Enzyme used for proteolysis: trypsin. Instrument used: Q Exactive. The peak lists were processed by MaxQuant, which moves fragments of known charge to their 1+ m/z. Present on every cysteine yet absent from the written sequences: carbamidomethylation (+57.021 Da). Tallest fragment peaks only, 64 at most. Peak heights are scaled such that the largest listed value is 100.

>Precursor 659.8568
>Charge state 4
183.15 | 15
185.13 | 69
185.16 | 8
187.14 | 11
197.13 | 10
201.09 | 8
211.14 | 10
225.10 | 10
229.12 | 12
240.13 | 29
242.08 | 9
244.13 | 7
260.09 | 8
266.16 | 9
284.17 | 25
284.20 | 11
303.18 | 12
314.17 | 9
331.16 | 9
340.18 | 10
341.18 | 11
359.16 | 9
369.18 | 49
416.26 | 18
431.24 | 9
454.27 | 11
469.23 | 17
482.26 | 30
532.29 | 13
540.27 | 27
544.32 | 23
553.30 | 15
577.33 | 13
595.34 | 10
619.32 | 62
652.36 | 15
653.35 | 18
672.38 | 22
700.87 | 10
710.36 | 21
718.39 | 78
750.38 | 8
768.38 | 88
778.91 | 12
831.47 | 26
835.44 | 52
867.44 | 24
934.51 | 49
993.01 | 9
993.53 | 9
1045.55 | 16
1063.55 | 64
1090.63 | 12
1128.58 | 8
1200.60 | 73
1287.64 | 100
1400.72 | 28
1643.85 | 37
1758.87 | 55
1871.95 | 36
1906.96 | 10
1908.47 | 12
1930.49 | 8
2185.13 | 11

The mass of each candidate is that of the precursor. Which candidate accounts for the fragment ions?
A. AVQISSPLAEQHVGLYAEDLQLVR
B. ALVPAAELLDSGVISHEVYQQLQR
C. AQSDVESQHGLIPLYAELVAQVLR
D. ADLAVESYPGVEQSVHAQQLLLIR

ALVPAAELLDSGVISHEVYQQLQR, listed as B. Matched b and y ions stand at 0 for A, 21 for B, 0 for C and 0 for D.

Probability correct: 99%
Peak identities: 185.13 [b(2)] | 197.13 [internal VP] | 201.09 [internal AE] | 225.10 [internal SH] | 229.12 [internal LD] | 240.13 [internal PAA] | 242.08 [internal DSG-H2O] | 244.13 [internal SGV] | 260.09 [internal DSG] | 284.20 [b(3)] | 303.18 [y(2)] | 314.17 [internal AEL] | 359.16 [internal DSGV] | 369.18 [internal PAAE] | 416.26 [y(3)] | 482.26 [internal PAAEL] | 544.32 [y(4)] | 595.34 [internal PAAELL] | 652.36 [b(7)] | 672.38 [y(5)] | 700.87 [y(11)^2+] | 778.91 [y(13)^2+] | 835.44 [y(6)] | 934.51 [y(7)] | 993.01 [y(17)^2+] | 1063.55 [y(8)] | 1128.58 [y(20)^2+] | 1200.60 [y(9)] | 1287.64 [y(10)] | 1400.72 [y(11)] | 1643.85 [y(14)] | 1758.87 [y(15)] | 1871.95 [y(16)] | 2185.13 [y(19)]